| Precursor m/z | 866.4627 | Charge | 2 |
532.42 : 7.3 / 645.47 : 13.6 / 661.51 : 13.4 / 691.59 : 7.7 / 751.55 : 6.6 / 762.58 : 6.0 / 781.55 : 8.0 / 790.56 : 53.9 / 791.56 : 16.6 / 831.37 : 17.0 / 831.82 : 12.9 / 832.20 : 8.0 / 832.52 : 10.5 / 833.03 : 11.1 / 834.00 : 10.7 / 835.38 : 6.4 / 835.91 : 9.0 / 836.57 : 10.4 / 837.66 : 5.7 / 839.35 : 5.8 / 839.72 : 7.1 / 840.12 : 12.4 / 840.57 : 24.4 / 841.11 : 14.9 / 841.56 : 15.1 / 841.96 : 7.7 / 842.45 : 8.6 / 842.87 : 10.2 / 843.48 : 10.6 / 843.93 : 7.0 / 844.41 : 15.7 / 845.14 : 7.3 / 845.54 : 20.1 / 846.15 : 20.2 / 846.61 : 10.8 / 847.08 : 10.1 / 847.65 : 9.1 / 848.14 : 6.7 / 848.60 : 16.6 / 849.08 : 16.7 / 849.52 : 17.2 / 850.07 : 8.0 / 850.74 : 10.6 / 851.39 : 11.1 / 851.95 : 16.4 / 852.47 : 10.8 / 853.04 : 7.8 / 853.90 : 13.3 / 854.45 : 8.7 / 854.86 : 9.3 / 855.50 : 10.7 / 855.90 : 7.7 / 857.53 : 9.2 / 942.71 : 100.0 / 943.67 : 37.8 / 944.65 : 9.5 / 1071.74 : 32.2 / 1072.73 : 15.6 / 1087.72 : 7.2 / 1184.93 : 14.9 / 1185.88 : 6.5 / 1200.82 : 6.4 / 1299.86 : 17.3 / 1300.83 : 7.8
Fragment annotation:
y4	532.42
y5	645.47
b6	661.51
a7	762.58
y13++	781.55
b7	790.56
b7 13C	791.56
y14++	831.37
y7	845.54
precursor-H2O++	857.53
y8	942.71
y8 13C	943.67
y9	1071.74
y9 13C	1072.73
b10	1087.72
y10	1184.93
y10 13C	1185.88
b11	1200.82
y11	1299.86
y11 13C	1300.83
Top candidate: AVYVDLEPTVID[Methyl]EVR (confidence 50%); or AVYVDLEPTVIDE[Methyl]VR (confidence 35%)
The doubt is over which residue is modified.

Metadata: The sample: organism: marine plankton community; material: particulate biomass on filter; setting: 200 m depth; station: 5. The sample was digested using trypsin. Tandem mass spectra were obtained on Orbitrap Fusion. Fragments were measured at unit resolution, so match them within 0.5 m/z.